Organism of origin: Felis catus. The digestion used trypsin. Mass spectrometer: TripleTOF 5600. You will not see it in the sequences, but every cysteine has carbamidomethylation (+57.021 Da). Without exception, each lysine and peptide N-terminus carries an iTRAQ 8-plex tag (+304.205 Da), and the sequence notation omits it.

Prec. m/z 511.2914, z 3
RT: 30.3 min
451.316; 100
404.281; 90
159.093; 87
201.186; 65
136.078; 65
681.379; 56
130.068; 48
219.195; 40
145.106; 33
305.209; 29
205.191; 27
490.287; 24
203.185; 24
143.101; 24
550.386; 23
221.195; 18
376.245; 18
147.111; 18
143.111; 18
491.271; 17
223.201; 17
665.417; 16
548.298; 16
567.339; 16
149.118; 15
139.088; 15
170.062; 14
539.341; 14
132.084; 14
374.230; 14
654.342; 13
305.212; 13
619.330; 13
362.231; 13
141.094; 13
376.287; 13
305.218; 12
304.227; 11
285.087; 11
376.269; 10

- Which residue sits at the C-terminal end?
  Lysine, i.e. K.

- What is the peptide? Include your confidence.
  VYNWDVK (0.99)

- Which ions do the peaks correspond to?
  y1 at 451.316 | y2 at 550.386 | y3 at 665.417 | b1 at 404.281 | b2 at 567.339 | b3 at 681.379 | a1 at 376.287 | a2 at 539.341 | imm Y at 136.078 | imm W at 159.093 | cleaved tag at 305.212